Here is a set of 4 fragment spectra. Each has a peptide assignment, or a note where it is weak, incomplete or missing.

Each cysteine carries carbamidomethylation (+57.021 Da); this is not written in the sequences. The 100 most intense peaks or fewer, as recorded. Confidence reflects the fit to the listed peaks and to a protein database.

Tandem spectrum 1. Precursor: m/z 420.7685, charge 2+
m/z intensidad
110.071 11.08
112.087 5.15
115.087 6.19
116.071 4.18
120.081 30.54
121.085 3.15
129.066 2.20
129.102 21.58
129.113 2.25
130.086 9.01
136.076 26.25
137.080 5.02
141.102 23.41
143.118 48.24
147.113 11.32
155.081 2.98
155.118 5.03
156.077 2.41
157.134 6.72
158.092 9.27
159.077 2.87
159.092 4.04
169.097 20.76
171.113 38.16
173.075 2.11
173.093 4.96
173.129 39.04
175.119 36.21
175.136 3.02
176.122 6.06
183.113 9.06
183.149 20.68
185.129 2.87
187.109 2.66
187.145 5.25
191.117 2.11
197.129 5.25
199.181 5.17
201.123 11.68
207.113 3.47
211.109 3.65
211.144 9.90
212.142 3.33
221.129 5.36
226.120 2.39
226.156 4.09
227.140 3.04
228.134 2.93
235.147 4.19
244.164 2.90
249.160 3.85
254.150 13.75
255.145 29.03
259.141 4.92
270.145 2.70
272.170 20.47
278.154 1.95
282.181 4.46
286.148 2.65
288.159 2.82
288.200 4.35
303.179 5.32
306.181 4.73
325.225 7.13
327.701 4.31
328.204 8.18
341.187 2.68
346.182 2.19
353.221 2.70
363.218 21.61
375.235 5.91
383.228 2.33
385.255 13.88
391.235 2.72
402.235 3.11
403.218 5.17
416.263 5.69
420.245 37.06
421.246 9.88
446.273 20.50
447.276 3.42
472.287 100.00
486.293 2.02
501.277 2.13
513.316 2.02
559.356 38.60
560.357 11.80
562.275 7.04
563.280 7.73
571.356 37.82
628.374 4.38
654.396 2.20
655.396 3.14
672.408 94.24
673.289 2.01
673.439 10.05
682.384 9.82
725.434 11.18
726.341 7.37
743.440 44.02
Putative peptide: no confident match
Measured neutral mass: 839.522 Da

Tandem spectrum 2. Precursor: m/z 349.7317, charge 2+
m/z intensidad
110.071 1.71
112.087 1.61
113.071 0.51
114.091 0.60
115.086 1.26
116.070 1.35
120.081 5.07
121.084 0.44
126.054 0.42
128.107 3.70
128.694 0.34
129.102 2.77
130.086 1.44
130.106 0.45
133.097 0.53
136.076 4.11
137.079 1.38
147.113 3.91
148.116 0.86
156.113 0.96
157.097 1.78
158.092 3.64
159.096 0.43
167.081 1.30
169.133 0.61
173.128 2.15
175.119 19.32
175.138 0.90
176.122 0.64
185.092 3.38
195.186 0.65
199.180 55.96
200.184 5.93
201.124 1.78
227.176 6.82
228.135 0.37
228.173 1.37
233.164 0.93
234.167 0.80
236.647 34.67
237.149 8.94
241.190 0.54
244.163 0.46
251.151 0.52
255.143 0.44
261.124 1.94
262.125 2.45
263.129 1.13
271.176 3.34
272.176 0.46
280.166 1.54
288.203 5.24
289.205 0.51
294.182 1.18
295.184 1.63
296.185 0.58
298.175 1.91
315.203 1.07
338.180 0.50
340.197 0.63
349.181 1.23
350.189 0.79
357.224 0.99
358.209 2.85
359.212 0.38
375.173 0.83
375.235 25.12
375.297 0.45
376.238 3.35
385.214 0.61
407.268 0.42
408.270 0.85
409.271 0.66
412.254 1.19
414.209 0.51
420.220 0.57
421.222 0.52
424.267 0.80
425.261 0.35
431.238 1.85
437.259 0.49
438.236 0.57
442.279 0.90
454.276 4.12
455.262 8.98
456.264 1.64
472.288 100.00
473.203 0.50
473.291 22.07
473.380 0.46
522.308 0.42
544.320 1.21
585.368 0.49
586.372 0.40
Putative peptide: unknown
Measured neutral mass: 697.449 Da

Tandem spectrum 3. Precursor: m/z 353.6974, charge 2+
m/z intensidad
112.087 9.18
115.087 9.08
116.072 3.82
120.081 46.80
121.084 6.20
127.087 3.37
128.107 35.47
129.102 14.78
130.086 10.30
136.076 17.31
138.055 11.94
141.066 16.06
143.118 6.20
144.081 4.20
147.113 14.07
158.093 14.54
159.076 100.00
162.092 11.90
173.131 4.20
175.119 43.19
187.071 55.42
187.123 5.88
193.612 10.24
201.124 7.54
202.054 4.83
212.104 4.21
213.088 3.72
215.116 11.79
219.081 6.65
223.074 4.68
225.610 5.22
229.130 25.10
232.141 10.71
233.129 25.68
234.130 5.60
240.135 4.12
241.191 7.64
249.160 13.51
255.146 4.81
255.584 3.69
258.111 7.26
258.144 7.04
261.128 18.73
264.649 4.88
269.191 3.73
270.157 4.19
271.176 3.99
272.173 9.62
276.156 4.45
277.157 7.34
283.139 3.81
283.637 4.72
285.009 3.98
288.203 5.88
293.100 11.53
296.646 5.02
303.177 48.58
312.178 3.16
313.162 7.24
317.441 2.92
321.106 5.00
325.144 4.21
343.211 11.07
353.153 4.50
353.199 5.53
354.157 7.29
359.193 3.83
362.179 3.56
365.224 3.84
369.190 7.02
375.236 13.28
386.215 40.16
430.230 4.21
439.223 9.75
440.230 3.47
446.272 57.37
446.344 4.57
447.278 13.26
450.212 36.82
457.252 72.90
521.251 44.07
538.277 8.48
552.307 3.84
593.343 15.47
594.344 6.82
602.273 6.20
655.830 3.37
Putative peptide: none found
Measured neutral mass: 705.380 Da

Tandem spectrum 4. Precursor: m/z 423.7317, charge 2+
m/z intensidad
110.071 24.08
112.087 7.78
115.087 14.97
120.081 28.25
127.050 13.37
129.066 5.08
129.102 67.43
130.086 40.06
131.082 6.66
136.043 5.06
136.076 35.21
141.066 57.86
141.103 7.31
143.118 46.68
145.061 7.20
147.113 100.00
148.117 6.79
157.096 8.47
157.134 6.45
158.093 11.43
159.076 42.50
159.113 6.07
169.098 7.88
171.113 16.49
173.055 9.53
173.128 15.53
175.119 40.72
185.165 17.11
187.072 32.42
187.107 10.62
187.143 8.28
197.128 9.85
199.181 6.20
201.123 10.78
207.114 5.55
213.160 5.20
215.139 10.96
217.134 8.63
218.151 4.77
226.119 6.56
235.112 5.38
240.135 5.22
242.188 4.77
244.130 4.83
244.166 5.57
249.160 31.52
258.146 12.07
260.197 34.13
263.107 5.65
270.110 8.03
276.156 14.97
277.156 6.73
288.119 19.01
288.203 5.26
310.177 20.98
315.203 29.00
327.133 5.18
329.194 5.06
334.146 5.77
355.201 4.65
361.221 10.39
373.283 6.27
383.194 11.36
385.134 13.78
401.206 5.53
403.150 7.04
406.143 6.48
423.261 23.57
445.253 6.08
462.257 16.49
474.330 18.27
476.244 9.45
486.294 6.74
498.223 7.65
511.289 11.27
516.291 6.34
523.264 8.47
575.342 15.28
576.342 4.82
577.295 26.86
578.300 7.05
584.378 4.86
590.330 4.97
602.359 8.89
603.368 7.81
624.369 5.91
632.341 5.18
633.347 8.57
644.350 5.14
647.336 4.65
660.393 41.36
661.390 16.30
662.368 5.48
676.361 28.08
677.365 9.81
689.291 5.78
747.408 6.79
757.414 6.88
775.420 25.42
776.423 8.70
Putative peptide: ADGETILK
Posterior probability: 0.90
Mods: none
Calculated mass: 845.4494 Da
Mass error: -0.7 ppm
Cleavages seen: 6 of 7
Measured neutral mass: 845.449 Da
Explained peaks: 129.102 y(1)-H2O, 130.086 y(1)-NH3, 147.113 y(1), 148.117 y(1) 13C, 159.076 a(2), 187.072 b(2), 242.188 y(2)-H2O, 260.197 y(2), 270.110 internal-GET-H2O, 288.119 internal-GET, 373.283 y(3), 401.206 internal-GETI, 474.330 y(4), 660.393 y(6), 757.414 y(7)-H2O, 775.420 y(7), 776.423 y(7) 13C

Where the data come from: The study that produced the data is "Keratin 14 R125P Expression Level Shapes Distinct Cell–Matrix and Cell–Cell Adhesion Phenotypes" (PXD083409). Species sampled: Homo sapiens. Cells grown 72 h, crosslinked with DTBP, lysed in RIPA, cell bodies washed off, adhesion complexes scraped, acetone-precipitated, in-gel trypsin digested; nanoLC-MS/MS (UltiMate 3000, Q Exactive HF, 60 min gradient), Mascot/Scaffold spectral counting. The sample: material: integrin adhesion complexes from keratinocytes; time: 72 h culture; extract: DTBP-crosslinked integrin adhesion complex isolation, in-gel trypsin digestion. enzyme=trypsin. MS used: Q Exactive HF.